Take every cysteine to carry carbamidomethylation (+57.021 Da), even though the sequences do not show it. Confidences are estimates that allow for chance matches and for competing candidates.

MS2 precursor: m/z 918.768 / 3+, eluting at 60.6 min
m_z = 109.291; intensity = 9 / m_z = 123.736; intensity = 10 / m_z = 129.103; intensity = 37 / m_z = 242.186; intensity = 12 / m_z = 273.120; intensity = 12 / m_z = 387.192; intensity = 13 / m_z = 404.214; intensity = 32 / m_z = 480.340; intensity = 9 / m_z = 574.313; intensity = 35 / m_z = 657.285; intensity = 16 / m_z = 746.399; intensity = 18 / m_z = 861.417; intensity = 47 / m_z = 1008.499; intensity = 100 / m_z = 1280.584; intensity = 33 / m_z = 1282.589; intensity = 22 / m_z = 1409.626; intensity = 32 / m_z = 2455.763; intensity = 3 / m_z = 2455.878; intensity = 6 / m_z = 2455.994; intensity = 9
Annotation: {"y3+": 404.214, "y5+": 574.313, "y7+": 746.399, "y8+": 861.417, "y9+": 1008.499, "y12+": 1280.584, "y13+": 1409.626, "b2+": 242.186, "y1-H2O+": 129.103, "y3-NH3+": 387.192, "internal SGQ": 273.120}
Likeliest peptide: IKDM(ox)NNQADSLVESGQFDTAGIQEK - 90%
Modified residues: oxidation on M4
Chemical formula: C114H184N32O45S
Calculated monoisotopic mass: 2753.2814 Da
Intensity explained: 81%
Bond coverage: 8 of 24
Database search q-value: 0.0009
From protein: Spectrin alpha chain (alpha-Spec, P13395)
Protein positions: 1662-1686
Species: Drosophila melanogaster
Order taken from the database: I1-K2, D3-V12, S14-Q16, T19-A20, G21-I22, Q23-K25

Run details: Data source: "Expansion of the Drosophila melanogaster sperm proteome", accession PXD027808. This one is from Drosophila melanogaster. Recorded for this sample: strain: w1118; material: sperm from seminal vesicles; time: 7 days old; medium: cornmeal medium. Proteolysis: trypsin. Spectrometer: Q Exactive.